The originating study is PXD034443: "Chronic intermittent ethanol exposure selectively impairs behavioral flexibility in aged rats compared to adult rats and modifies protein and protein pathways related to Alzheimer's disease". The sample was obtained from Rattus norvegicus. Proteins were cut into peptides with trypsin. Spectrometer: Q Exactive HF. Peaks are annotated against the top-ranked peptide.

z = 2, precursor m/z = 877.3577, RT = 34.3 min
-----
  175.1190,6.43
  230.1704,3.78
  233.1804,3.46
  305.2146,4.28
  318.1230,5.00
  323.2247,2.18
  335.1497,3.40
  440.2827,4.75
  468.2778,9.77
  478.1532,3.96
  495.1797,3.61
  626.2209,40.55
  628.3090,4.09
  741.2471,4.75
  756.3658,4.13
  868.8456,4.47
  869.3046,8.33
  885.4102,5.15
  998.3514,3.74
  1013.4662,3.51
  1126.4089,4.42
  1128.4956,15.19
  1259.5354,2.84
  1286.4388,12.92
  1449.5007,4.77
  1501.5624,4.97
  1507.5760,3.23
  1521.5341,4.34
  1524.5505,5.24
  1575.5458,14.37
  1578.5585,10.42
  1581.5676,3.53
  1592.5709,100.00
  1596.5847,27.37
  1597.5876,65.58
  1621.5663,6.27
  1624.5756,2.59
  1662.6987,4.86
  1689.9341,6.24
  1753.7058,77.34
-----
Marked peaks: parent at 1753.7058 | y4 at 626.2209 | b6 at 1128.4956 | y9 at 1286.4388 | b1 at 468.2778 | y6 at 869.3046 | y1 at 175.1190 | b4 at 885.4102 | y2-NH3 at 318.1230 | y5 at 741.2471 | a1 at 440.2827 | parent-NH3^2 at 868.8456 | y8 at 1126.4089 | whole tag at 305.2146 | b3 at 756.3658 | b2 at 628.3090 | y3-NH3 at 478.1532 | y7 at 998.3514 | y3 at 495.1797 | b5 at 1013.4662 | y2 at 335.1497 | b7 at 1259.5354
Peptide: [+304.2071]-YC[+57.0215]QEQDMC[+57.0215]C[+57.0215]R
Certainty: 99%
Also possible: none in contention
Mass error: -0.2 ppm; Bonds covered: 9 of 9; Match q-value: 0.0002; Source protein: Tubulointerstitial nephritis antigen-like (Tinagl1, Q9EQT5); Protein positions: 46-55; Measured neutral mass: 1752.701 Da